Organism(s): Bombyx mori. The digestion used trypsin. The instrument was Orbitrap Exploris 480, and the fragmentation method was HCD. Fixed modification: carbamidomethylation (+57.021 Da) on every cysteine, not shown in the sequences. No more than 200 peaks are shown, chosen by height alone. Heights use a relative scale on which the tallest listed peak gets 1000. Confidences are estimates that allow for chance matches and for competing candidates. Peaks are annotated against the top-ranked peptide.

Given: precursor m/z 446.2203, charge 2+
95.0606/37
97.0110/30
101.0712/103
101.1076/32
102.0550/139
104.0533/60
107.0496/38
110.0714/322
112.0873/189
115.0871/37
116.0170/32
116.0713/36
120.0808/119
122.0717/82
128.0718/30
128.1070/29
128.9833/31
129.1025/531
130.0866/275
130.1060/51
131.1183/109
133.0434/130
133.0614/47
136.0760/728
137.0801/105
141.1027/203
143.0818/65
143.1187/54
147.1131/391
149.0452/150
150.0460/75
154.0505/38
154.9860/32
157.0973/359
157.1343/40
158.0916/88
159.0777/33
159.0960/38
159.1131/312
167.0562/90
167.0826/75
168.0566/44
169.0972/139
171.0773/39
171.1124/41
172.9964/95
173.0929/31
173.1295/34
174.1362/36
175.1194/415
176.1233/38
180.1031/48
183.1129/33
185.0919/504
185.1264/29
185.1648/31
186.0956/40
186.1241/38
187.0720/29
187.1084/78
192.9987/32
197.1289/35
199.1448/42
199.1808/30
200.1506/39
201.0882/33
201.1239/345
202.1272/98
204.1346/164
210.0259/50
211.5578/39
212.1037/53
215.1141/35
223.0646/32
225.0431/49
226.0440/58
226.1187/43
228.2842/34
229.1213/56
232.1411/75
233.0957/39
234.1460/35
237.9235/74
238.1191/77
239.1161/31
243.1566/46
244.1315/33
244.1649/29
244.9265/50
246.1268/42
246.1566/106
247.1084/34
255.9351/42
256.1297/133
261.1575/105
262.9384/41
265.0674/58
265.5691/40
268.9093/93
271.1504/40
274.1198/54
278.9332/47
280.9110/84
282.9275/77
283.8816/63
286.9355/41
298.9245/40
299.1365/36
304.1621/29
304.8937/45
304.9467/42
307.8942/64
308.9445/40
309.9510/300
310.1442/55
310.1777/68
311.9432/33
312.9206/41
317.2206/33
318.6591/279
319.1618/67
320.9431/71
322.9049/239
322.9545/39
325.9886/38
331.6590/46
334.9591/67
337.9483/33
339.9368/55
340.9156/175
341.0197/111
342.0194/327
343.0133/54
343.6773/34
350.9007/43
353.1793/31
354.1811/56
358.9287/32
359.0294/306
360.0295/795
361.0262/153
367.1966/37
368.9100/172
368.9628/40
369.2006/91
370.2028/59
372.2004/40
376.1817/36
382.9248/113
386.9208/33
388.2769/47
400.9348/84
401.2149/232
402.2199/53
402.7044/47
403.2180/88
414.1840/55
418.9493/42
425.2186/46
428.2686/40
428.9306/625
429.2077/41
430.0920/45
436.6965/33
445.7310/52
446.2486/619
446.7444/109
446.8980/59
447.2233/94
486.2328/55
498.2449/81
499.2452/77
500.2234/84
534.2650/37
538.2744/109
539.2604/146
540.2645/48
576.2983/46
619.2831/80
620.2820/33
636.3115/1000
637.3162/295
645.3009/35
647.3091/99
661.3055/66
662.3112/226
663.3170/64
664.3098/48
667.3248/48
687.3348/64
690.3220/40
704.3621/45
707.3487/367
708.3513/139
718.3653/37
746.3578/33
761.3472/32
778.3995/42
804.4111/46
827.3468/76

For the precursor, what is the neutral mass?
Mass (neutral) 890.426 Da, computed as (m/z − 1.00728) × 2.

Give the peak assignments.
| m/z | ion |
|---|---|
| 175.1194 | y1 |
| 425.2186 | y3 |
| 539.2604 | y4 |
| 636.3115 | y5 |
| 318.6591 | y5²⁺ |
| 707.3487 | y6 |
| 354.1811 | y6²⁺ |
| 402.7044 | y7²⁺ |
| 185.0919 | b2 |
| 256.1297 | b3 |
| 353.1793 | b4 |
| 158.0916 | y1-NH3 |
| 619.2831 | y5-NH3 |
| 310.1442 | y5-NH3²⁺ |
| 690.3220 | y6-NH3 |
| 167.0826 | b2-H2O |
| 238.1191 | b3-H2O |
| 157.0973 | a2 |
| 299.1365 | internal PNS |
| 112.0873 | imm R-NH3 |
| 136.0760 | imm Y |
| 137.0801 | imm Y+i |
| 176.1233 | y1+i |
| 186.0956 | b2+i |
| 319.1618 | y5²⁺+i |
| 540.2645 | y4+i |
| 620.2820 | y5-NH3+i |
| 637.3162 | y5+i |
| 708.3513 | y6+i |

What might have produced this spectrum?
* SPAPNSYR, probability 99%

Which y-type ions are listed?
y1, y3, y4, y5, y6 and y7.

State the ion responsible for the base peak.
At m/z 636.3115: y5, corresponding to the last 5 residues (PNSYR), charge 1+.

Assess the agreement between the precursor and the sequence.
Error in ppm: +1.6 (calculated m/z 446.2196).

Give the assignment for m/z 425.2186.
The ion at m/z 425.2186 is y3, corresponding to the last 3 residues (SYR), charge 1+.